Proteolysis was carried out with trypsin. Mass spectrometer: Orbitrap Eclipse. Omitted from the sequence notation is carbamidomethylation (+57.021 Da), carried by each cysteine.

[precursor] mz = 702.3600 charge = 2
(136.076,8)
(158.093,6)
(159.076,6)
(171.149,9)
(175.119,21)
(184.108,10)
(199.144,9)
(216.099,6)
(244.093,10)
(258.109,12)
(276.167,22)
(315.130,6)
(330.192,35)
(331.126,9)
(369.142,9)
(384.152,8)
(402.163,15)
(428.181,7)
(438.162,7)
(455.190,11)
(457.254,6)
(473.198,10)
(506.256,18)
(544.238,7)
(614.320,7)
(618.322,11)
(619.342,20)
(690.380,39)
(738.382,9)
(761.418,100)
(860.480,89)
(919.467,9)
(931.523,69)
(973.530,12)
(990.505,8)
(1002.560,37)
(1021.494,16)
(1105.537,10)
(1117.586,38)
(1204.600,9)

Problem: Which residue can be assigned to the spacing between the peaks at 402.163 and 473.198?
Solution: The match is alanine (A): gap 71.035, residue mass 71.037.

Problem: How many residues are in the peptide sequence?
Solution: A total of 14 residues.

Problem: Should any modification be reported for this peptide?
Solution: Modifications to report: none.

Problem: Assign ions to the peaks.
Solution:
- y1-NH3+, 158.093
- b2+, 159.076
- y1+, 175.119
- int(SQ), 216.099
- int(QD), 244.093
- int(DAA), 258.109
- y2+, 276.167
- int(QDA), 315.130
- int(SQD), 331.126
- b4-H2O+, 384.152
- b4+, 402.163
- b5-H2O+, 455.190
- b5+, 473.198
- y4+, 506.256
- b6+, 544.238
- y12-H2O++, 614.320
- y5+, 619.342
- y6+, 690.380
- y7+, 761.418
- y8+, 860.480
- y9+, 931.523
- y10+, 1002.560
- y11+, 1117.586

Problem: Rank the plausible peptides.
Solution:
1. ASQDAAVAALTETR - confident

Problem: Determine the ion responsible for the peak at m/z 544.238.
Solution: You are looking at b6+ at m/z 544.238, which corresponds to the first 6 residues (ASQDAA), charge 1+.

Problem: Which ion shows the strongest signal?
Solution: Identity of m/z 761.418: y7+ - the last 7 residues (AALTETR), charge 1+.